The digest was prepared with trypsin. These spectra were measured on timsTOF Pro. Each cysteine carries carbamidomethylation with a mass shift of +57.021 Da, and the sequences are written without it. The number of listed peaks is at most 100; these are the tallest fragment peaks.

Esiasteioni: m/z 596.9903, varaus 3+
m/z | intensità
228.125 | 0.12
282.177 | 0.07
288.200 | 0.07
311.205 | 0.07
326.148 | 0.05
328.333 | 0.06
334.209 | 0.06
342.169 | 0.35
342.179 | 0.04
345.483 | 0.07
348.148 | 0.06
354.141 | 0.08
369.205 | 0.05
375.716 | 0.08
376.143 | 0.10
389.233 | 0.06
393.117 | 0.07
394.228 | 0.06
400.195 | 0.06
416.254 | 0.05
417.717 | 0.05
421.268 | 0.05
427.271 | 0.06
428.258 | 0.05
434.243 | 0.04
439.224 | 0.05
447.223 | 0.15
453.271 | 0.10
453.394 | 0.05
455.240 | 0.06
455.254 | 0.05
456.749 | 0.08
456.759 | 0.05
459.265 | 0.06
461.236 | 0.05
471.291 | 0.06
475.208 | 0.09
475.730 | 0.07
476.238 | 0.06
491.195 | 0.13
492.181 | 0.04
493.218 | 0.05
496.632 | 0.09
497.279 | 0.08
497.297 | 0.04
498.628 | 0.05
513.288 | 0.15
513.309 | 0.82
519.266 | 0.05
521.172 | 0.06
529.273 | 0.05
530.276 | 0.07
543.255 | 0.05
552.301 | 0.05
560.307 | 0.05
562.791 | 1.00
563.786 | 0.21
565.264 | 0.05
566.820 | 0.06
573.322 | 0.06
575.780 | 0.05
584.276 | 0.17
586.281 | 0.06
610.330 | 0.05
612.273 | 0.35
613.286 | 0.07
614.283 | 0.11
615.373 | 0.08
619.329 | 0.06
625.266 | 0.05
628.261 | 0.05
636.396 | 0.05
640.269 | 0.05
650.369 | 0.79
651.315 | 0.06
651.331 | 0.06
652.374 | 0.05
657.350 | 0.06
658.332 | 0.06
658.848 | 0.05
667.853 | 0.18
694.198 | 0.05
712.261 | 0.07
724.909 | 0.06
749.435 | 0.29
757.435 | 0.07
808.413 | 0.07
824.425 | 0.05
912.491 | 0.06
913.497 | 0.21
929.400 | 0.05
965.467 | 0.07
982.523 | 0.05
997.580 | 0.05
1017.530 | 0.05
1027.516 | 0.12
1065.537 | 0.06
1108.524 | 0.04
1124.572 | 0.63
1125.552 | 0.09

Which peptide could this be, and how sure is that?
LNNLPLPDYVHPQLR
Conf.: firm
Not ruled out: nothing close

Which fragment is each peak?
288.200 y(2), 416.254 y(3), 513.309 y(4), 650.369 y(5), 749.435 y(6), 912.491 y(7), 456.759 y(7)++, 1027.516 y(8), 1124.572 y(9), 562.791 y(9)++, 619.329 y(10)++, 667.853 y(11)++, 342.179 b(3), 455.254 b(4), 552.301 b(5), 610.330 y(10)-H2O++, 658.848 y(11)-H2O++, 376.143 int. PDY, 400.195 int. YVH, 439.224 int. NNLP, 586.281 int. PLPDY, 612.273 int. PDYVH